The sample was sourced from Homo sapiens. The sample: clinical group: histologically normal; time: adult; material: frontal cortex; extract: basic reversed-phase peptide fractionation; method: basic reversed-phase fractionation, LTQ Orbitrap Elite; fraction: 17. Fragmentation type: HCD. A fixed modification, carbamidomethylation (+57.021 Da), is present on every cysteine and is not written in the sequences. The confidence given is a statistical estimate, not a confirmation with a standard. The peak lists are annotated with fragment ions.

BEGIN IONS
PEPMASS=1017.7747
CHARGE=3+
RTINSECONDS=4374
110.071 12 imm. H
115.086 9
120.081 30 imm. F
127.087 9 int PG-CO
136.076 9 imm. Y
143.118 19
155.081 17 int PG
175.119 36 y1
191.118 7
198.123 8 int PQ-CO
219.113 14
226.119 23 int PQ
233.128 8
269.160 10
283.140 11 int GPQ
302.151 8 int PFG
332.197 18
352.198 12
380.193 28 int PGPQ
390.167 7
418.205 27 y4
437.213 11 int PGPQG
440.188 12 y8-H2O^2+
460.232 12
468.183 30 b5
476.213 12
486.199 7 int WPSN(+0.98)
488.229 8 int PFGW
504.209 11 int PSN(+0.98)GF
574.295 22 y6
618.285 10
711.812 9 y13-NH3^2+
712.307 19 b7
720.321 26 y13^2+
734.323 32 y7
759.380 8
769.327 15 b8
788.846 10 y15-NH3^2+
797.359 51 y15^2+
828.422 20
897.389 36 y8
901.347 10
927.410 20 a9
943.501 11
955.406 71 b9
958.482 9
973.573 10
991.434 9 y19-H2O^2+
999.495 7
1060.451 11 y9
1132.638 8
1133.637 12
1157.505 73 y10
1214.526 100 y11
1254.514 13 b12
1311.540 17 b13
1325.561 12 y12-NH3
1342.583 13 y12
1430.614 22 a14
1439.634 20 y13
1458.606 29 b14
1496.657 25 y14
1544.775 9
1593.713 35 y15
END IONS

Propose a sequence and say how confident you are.
GTDGHPFGWPSN(+0.98)GFPGPQGPYYCGVGADR, probability 99%

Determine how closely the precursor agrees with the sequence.
Error in ppm: -0.6 (calculated m/z 1017.7753).

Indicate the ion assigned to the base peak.
That's y11 at m/z 1214.526, in other words the last 11 residues (GPYYCGVGADR), charge 1+.